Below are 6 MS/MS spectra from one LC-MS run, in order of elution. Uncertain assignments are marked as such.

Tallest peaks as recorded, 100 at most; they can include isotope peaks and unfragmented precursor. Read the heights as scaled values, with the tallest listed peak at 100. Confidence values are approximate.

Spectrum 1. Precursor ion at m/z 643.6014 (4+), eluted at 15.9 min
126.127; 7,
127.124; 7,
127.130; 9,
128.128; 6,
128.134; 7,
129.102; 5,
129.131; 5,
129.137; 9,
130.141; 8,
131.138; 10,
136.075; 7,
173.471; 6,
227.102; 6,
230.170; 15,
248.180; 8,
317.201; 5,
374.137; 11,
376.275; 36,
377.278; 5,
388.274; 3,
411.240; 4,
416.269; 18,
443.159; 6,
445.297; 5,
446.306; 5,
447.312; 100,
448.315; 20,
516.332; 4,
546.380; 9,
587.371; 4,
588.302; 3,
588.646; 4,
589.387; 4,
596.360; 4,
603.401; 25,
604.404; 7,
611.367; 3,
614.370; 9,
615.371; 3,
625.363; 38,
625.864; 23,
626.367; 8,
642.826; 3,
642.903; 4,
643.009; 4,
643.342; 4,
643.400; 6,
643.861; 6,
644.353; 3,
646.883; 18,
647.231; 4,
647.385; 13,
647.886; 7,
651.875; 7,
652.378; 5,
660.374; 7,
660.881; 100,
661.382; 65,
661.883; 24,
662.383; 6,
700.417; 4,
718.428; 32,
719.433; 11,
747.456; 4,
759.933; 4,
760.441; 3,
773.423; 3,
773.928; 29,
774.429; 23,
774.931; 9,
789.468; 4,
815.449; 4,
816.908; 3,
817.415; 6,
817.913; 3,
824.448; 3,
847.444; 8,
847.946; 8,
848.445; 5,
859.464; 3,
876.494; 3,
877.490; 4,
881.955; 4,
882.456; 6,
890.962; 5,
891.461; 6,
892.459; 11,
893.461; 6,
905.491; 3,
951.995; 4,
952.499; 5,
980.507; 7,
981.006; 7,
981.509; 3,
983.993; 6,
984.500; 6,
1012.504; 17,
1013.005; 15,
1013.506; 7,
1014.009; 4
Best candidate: (tmt)-SVPTYDK(tmt)APEM(ox)SADGVAK(tmt) as its M+2 isotope
Confidence: 99%
Explained intensity: 82% | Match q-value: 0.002 | Taxon: Chaetomium thermophilum
Annotation:
660.881	b8 2+
447.312	y2
661.382	b8 2+ 13C
625.363	b7 2+
376.275	y1
718.428	y5
773.928	b10 2+
603.401	y4
661.883	b8 2+ 13C2
625.864	b7 2+ 13C
774.429	b10 2+ 13C
448.315	y2 13C
416.269	b2
1012.504	b15 2+
230.170	intact tag
1013.005	b15 2+ 13C
892.459	b6
374.137	PEM(ox) internal
719.433	y5 13C
131.138	reporter
614.370	b4
129.137	reporter
546.380	y3
774.931	b10 2+ 13C2
127.130	reporter
847.946	b11 2+ 13C
130.141	reporter
847.444	b11 2+
626.367	b7 2+ 13C2
136.075	immonium Y
1013.506	b15 2+ 13C2
604.404	y4 13C
127.124	reporter
126.127	reporter
651.875	b8-H2O 2+
128.134	reporter
882.456	b12-NH3 2+
983.993	b14 2+
662.383	b8 2+ 13C3
128.128	reporter
891.461	b12 2+ 13C
227.102	PE internal
893.461	b6 13C
984.500	b14 2+ 13C
317.201	b1
129.131	reporter
890.962	b12 2+
377.278	y1 13C
652.378	b8-H2O 2+ 13C
848.445	b11 2+ 13C2
647.231	PEM(ox)SAD internal
700.417	y5-H2O
1014.009	b15 2+ 13C3
881.955	b12-H2O 2+
789.468	y6
877.490	y7 13C
596.360	b4-H2O
905.491	PTYDK(tmt)A internal
388.274	a2
876.494	y7
859.464	y7-NH3
615.371	b4 13C

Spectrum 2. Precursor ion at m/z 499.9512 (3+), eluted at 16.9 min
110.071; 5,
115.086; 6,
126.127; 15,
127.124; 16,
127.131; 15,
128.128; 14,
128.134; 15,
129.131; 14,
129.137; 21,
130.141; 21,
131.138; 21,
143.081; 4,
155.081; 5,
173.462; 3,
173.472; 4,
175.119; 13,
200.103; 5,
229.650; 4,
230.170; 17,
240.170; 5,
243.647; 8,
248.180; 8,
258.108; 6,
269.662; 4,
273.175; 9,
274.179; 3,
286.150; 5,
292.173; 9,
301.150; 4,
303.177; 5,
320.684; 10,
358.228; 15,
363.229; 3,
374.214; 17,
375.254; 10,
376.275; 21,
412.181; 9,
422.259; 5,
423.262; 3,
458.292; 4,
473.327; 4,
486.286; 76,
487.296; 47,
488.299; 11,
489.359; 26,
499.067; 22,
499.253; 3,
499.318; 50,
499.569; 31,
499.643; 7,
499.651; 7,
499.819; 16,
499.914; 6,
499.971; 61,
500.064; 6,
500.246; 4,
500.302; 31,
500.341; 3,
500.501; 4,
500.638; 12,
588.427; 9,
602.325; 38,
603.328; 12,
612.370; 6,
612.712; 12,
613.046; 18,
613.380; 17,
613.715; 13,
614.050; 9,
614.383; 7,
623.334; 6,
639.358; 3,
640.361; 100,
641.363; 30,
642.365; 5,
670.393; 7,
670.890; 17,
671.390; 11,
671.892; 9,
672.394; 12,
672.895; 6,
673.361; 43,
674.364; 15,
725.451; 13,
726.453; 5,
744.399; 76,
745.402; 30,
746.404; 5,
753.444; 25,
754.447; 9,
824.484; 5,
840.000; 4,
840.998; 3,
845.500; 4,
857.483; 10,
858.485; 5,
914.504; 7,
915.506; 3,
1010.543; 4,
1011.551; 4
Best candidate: (tmt)-QQPGIAADLAQR as its M+1 isotope
Confidence: 99%
Explained intensity: 59% | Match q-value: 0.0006 | Taxon: Chaetomium thermophilum
Annotation:
640.361	b4
744.399	y7
486.286	b2
487.296	y4
673.361	y6
602.325	y5
745.402	y7 13C
641.363	b4 13C
753.444	b5
130.141	reporter
129.137	reporter
131.138	reporter
230.170	intact tag
374.214	y3
127.124	reporter
674.364	y6 13C
358.228	b1
126.127	reporter
127.131	reporter
128.134	reporter
128.128	reporter
129.131	reporter
175.119	y1
725.451	a5
603.328	y5 13C
488.299	y4 13C
857.483	y8
754.447	b5 13C
914.504	y9
258.108	AAD internal
115.086	AA-CO internal
623.334	b4-NH3
200.103	AQ internal
746.404	y7 13C2
286.150	y2-NH3
858.485	y8 13C
642.365	b4 13C2
303.177	y2
155.081	PG internal
726.453	a5 13C
824.484	b6
458.292	a2
143.081	AA internal
1011.551	y10
1010.543	b8
915.506	y9 13C

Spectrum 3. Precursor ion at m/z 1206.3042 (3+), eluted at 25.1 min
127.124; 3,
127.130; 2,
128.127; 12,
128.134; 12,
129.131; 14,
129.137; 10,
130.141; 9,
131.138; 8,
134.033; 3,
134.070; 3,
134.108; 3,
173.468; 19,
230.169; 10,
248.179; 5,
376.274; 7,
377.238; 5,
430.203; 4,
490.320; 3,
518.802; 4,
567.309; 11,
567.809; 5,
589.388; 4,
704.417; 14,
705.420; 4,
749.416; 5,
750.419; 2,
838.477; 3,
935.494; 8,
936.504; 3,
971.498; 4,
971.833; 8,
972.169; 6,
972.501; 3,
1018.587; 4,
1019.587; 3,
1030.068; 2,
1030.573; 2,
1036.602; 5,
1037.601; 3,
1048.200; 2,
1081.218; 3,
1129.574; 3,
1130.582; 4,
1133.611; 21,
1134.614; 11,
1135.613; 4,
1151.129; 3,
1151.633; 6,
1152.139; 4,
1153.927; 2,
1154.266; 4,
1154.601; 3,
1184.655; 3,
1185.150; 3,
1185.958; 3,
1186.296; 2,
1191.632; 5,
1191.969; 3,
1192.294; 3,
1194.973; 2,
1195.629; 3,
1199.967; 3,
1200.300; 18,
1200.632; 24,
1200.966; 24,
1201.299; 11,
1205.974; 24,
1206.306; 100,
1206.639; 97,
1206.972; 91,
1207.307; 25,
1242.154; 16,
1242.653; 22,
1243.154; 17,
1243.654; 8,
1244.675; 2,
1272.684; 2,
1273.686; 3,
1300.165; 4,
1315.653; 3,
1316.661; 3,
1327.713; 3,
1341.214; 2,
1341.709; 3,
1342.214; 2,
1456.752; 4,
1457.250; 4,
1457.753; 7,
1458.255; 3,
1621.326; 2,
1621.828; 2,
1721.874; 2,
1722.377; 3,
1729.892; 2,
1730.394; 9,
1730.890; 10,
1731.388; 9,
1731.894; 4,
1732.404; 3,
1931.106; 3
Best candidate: (tmt)-FIVDTGRN(deam)GK(tmt)QPTGQLEWGHWC(cam)NVK(tmt) as its M+1 isotope
Confidence: 90%
Explained intensity: 79% | Taxon: Chaetomium thermophilum
Annotation:
1206.306	precursor 3+ 13C
1206.639	precursor 3+ 13C2
1206.972	precursor 3+ 13C3
1200.632	precursor-NH3 3+ 13C
1200.966	precursor-NH3 3+ 13C2
1205.974	precursor 3+
1242.653	y17 2+ 13C
1133.611	b8
1200.300	precursor-NH3 3+
1243.154	y17 2+ 13C2
1242.154	y17 2+
704.417	b4
129.131	reporter
128.127	reporter
128.134	reporter
1134.614	b8 13C
1201.299	precursor-NH3 3+ 13C3
567.309	b8 2+
129.137	reporter
230.169	intact tag
130.141	reporter
935.494	y5
1243.654	y17 2+ 13C3
131.138	reporter
376.274	y1
1457.753	y21 2+ 13C2
1151.633	b17 2+ 13C
567.809	b8 2+ 13C
749.416	y4
377.238	b1
430.203	DTGR internal
1457.250	y21 2+ 13C
1135.613	b8 13C2
1018.587	b7
589.388	b3
1130.582	y7 13C
1456.752	y21 2+
1152.139	b17 2+ 13C2
705.420	b4 13C
1129.574	y7
1315.653	y8
936.504	y5 13C
1199.967	precursor-H2O 3+
1341.709	b20 2+ 13C
1151.129	b17 2+
127.124	reporter
838.477	b11 2+
1458.255	y21 2+ 13C3
490.320	b2
1019.587	b7 13C
1316.661	y8 13C
1342.214	b20 2+ 13C2
1030.573	b15 2+ 13C
127.130	reporter
750.419	y4 13C
1341.214	b20 2+
1272.684	b19 2+
1030.068	b15 2+

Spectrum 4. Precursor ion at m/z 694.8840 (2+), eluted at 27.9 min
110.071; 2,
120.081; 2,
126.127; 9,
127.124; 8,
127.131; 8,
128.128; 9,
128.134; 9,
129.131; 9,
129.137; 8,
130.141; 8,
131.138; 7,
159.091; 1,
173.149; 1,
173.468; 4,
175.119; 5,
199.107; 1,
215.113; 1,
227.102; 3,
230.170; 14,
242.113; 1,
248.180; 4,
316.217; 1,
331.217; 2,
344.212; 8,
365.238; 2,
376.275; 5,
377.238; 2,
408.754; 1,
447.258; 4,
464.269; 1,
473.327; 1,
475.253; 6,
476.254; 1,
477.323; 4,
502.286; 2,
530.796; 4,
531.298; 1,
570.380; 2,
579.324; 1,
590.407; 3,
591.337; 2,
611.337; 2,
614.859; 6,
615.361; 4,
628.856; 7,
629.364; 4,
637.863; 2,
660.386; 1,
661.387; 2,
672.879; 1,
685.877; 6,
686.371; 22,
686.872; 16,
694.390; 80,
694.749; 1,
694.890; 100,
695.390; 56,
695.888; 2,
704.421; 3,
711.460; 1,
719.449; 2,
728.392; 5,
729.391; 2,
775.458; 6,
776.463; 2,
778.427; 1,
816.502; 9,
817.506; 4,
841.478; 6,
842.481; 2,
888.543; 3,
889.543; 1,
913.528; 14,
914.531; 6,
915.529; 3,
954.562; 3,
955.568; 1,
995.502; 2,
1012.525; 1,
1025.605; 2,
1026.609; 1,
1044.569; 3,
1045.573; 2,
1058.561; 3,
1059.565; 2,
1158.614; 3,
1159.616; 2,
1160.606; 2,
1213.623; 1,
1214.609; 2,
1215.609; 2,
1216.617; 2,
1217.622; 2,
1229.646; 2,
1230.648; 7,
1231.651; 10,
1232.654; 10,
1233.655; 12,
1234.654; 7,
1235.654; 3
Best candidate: (tmt)-NMPGVLIAMGR as its M+1 isotope
Confidence: 90%
Explained intensity: 65% | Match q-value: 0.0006 | Taxon: Chaetomium thermophilum
Annotation:
694.890	precursor 2+ 13C
694.390	precursor 2+
695.390	precursor 2+ 13C2
913.528	y9
230.170	intact tag
128.134	reporter
128.128	reporter
129.131	reporter
126.127	reporter
127.131	reporter
344.212	b1
130.141	reporter
127.124	reporter
129.137	reporter
131.138	reporter
914.531	y9 13C
841.478	b6
685.877	precursor-NH3 2+
475.253	b2
175.119	y1
728.392	b5
447.258	a2
1044.569	y10
954.562	b7
915.529	y9 13C2
842.481	b6 13C
661.387	y6 13C
1045.573	y10 13C
695.888	precursor 2+ 13C3
1025.605	b8
729.391	b5 13C
215.113	y2-NH3
476.254	b2 13C
316.217	a1
1026.609	b8 13C
955.568	b7 13C
660.386	y6

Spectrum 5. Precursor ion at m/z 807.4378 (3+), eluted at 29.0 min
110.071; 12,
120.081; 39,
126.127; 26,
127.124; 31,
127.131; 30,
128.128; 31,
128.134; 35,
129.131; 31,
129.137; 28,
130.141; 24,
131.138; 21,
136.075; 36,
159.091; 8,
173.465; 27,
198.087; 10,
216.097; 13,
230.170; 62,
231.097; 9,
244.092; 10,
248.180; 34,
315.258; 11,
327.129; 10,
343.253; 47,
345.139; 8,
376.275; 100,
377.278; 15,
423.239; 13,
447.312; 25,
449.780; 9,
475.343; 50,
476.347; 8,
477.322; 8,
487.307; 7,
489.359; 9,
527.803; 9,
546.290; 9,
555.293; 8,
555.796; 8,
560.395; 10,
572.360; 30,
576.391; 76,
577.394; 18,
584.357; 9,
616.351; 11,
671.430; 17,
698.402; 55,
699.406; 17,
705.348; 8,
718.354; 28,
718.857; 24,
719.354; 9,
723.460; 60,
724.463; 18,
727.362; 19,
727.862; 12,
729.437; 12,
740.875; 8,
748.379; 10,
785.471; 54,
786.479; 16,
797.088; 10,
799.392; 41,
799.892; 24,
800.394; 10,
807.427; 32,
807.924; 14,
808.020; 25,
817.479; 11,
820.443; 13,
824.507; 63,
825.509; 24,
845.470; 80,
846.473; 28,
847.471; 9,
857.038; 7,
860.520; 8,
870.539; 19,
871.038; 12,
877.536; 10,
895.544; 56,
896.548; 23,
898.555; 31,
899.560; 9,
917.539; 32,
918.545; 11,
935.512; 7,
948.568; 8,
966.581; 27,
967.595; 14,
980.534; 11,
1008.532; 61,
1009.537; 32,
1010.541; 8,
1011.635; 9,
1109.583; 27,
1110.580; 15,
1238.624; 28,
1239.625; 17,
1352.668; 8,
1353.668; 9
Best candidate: (tmt)-LPGSNFYTENTAATFTVK(tmt) as its M+1 isotope
Confidence: 99%
Explained intensity: 66% | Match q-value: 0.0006 | Taxon: Chaetomium thermophilum
Annotation:
376.275	y1
845.470	b6
576.391	y3
824.507	y5
230.170	intact tag
1008.532	b7
723.460	y4
895.544	y6
698.402	b5
475.343	y2
343.253	b1
120.081	immonium F
136.075	immonium Y
128.134	reporter
1009.537	b7 13C
128.128	reporter
129.131	reporter
127.124	reporter
127.131	reporter
1238.624	b9
129.137	reporter
846.473	b6 13C
1109.583	b8
966.581	y7
126.127	reporter
825.509	y5 13C
130.141	reporter
896.548	y6 13C
131.138	reporter
577.394	y3 13C
724.463	y4 13C
699.406	b5 13C
1239.625	b9 13C
1110.580	b8 13C
377.278	y1 13C
216.097	NT internal
980.534	a7
817.479	a6
315.258	a1
244.092	EN internal
198.087	NT-H2O internal
327.129	TEN-H2O internal
877.536	y6-H2O
231.097	TE internal
847.471	b6 13C2
1353.668	b10 13C
584.357	b4
1010.541	b7 13C2
345.139	TEN internal
1352.668	b10
948.568	y7-H2O
476.347	y2 13C

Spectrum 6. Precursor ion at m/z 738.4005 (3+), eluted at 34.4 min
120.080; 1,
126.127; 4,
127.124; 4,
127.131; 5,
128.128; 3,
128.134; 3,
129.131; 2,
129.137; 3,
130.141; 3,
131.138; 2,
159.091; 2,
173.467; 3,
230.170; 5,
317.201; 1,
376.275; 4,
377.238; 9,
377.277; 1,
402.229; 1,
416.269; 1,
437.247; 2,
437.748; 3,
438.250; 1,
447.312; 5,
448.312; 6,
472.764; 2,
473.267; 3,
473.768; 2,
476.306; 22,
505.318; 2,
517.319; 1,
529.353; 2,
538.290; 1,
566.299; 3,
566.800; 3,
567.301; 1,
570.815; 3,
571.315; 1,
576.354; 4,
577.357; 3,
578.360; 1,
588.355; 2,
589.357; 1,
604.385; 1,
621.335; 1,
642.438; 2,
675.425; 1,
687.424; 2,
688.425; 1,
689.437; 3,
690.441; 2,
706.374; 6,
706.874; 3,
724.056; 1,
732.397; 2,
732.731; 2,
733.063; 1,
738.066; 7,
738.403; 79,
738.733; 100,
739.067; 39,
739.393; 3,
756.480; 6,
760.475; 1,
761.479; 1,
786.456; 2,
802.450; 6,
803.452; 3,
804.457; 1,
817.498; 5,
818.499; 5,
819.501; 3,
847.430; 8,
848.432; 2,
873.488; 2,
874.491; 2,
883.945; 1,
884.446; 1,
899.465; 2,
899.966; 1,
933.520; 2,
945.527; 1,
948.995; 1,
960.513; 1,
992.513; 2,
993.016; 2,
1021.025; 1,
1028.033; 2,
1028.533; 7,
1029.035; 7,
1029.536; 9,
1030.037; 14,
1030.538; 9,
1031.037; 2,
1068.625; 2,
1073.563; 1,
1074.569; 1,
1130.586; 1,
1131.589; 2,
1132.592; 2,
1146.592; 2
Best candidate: unassigned

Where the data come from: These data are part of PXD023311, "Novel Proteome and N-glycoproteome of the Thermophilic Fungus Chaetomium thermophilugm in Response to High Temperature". Biological source: Thermochaetoides thermophila. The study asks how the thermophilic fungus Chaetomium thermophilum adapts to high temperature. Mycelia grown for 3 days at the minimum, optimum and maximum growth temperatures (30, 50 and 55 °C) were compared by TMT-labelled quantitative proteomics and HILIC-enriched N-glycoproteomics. Conditions of this sample: strain: CGMCC 3.17990; material: mycelium; medium: CCM medium; time: 3 days growth; temperature: 30, 50 and 55 °C mixed in one TMT set; fraction: 18. Enzyme: trypsin. Tandem mass spectra were obtained on Q Exactive Plus by means of HCD fragmentation.